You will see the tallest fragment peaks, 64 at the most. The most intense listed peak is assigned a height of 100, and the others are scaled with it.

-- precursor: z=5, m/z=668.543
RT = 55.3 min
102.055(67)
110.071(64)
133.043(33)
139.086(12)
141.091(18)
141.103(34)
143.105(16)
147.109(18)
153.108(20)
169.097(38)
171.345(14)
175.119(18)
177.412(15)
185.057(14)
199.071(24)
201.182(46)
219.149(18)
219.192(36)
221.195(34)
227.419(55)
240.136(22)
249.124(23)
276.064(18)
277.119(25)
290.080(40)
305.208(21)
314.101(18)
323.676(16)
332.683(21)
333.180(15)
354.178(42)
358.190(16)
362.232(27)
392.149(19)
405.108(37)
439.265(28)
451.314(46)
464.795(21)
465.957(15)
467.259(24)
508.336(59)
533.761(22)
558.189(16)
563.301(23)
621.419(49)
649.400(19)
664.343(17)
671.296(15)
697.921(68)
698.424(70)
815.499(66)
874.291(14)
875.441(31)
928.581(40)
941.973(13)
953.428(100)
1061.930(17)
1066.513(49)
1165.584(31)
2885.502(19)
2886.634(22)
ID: (+304.21)-GSNTC(+57.02)ELVFEDC(+57.02)EVPAANILGHLGK(+304.21)
Probability: 99%
Competing matches: -
PTMs: an iTRAQ 8-plex tag on the N-terminus, carbamidomethylation on C5, carbamidomethylation on C12 and an iTRAQ 8-plex tag on K25
Molecular formula: C130[13C]14H232N38[15N]2O46S2
Calculated mass: 3337.6896 Da
Intensity explained: 52%
Bond coverage: 13 of 24
Taxon: Capra hircus
Order not fixed by the main ion series: S2-N3, C5-E6, F9-V14, A16-I19, G21-H22
Interpreted peaks: 953.43: b6; 698.42: y11++ isotope; 697.92: y11++; 102.06: immonium E; 815.50: y5; 110.07: immonium H; 508.34: y2; 1066.51: b7; 621.42: y3; 451.31: y1; 354.18: int PAAN; 928.58: y6; 405.11: int EDC(+57.02); 133.04: immonium C(cam); 1165.58: b8; 362.23: b1; 467.26: int PAANI; 563.30: b3; 464.80: y6++; 649.40: y10++; 664.34: b4

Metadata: The sample was prepared from Capra hircus. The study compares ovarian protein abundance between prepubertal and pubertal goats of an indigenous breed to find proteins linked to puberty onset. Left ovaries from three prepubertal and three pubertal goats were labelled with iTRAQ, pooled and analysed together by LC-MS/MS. Conditions of this sample: strain: Anhui white goat; material: ovary; itraq mix: prepubertal and pubertal ovaries. Cleaved with trypsin. Mass spectrometer used: Q Exactive HF.